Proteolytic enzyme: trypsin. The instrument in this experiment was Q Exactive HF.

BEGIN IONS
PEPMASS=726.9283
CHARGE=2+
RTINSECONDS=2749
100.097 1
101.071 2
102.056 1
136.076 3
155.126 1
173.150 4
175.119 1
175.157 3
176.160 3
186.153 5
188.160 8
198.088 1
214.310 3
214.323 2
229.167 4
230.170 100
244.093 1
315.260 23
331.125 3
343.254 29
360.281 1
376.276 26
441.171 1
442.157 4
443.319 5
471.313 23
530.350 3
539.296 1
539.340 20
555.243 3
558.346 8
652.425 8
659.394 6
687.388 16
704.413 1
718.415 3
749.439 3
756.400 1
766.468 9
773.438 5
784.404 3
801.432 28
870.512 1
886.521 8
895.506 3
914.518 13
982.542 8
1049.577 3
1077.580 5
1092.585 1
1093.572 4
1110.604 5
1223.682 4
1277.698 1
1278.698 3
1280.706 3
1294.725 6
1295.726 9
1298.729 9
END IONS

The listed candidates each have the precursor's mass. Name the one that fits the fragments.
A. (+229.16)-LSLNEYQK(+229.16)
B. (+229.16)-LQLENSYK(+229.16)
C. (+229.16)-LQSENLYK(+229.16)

C

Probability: 0.99
What each peak is: 230.17 [cleaved tag], 343.25 [b1], 801.43 [b5], 376.28 [y1], 471.31 [b2], 315.26 [a1], 539.34 [y2], 687.39 [b4], 914.52 [b6], 766.47 [y4], 652.43 [y3], 558.35 [b3], 886.52 [a6], 982.54 [y6], 659.39 [a4], 1077.58 [b7], 773.44 [a5], 443.32 [a2], 1110.60 [y7], 1093.57 [y7-NH3], 530.35 [a3], 331.13 [internal SEN], 895.51 [y5], 136.08 [imm. Y], 718.42 [prec-NH3^2], 749.44 [y4-NH3], 784.40 [b5-NH3], 101.07 [imm. Q], 244.09 [internal EN], 102.06 [imm. E], 1092.59 [y7-H2O]